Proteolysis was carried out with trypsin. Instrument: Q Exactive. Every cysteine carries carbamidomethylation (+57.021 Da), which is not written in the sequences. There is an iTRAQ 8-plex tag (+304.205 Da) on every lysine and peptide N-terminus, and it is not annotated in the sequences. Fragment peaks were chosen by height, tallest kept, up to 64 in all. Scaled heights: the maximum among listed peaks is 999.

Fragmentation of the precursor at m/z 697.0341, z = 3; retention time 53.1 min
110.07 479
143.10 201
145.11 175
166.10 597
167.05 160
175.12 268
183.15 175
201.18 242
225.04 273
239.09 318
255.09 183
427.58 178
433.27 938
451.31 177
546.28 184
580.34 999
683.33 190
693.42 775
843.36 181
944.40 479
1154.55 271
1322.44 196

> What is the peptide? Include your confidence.
QFLLEPITCHAWNR [very strong]

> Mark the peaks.
580.34,b_2
433.27,b_1
693.42,b_3
110.07,imm(H)
944.40,y_7
1154.55,y_9
175.12,y_1
683.33,y_5
546.28,y_4
843.36,y_6